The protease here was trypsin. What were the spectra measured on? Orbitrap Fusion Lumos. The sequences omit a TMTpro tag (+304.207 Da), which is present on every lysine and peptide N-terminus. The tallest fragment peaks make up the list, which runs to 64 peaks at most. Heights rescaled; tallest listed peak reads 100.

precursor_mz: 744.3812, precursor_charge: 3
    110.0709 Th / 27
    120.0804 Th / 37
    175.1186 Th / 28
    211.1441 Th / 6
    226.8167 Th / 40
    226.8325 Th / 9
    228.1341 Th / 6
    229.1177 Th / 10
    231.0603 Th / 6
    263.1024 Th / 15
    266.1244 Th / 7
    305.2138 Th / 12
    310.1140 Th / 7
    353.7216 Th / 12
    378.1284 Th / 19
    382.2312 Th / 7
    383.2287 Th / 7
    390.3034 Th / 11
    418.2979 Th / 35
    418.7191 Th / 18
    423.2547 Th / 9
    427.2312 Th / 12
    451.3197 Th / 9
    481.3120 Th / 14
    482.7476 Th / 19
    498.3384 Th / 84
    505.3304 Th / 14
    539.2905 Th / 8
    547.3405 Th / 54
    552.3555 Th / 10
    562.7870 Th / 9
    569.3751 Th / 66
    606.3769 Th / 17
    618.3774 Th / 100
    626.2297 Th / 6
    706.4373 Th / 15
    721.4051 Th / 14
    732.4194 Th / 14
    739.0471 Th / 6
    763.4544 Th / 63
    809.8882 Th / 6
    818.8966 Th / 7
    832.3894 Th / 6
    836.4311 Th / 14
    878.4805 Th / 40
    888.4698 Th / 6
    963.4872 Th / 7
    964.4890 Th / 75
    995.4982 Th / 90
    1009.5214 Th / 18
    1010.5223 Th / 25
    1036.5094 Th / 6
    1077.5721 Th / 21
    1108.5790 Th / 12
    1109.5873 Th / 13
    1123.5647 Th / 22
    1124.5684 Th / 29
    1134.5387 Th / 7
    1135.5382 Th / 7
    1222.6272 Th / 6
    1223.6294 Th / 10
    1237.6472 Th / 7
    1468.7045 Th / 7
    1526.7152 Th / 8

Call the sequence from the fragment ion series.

A neutral mass of 2230.122 Da follows from the precursor at m/z 744.3812 with charge 3+.

y ladder, read from the C-terminal end, beginning with water plus a proton (19.018):
y1 175.1186: +156.1008 = R
y 498.3384: +323.2198 = residues left unassigned
y 569.3751: +71.0367 = A
y 706.4373: +137.0622 = H
y 763.4544: +57.0171 = G
y 878.4805: +115.0261 = D
y 1009.5214: +131.0409 = M
y 1123.5647: +114.0433 = N
MH+ minus the last y ion: 1107.56 = residues left unassigned

b ions read from the N-terminal end; the starting point is a proton (1.007):
b1 418.2979: +417.2906 = L/I with the terminal +304.21
b2 547.3405: +129.0426 = E
b3 618.3774: +71.0369 = A
b 995.4982: +377.1208 = residues left unassigned
b 1108.5790: +113.0808 = L/I
b 1222.6272: +114.0482 = N
b 1468.7045: +246.0773 = a mass that would fit D + M

These singly charged ions give only part of the sequence: LEA{377.1208}LNMDGHA{323.2198}R. L is written for L/I.

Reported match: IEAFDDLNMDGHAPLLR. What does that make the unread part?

377.1208: FDD, 377.122 by calculation
323.2198: PLL, 323.221 by calculation
Total: 2230.138 Da calculated, 2230.122 Da from the precursor.

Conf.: fairly high, 90%
Peak annotations:
110.07	imm. H
120.08	imm. F
175.12	y1
211.14	internal PL
228.13	internal LN
229.12	internal DL
231.06	internal DD
263.10	internal FD
266.12	internal GHA
305.21	cleaved tag
310.11	internal DGH
353.72	y6++
378.13	internal FDD
382.23	y7++
390.30	a1
418.30	b1
481.31	y4-NH3
498.34	y4
547.34	b2
569.38	y5
618.38	b3
706.44	y6
763.45	y7
878.48	y8
995.50	b6
1009.52	y9
1108.58	b7
1109.59	b7 13C
1123.56	y10
1124.57	y10 13C
1222.63	b8
1468.70	b10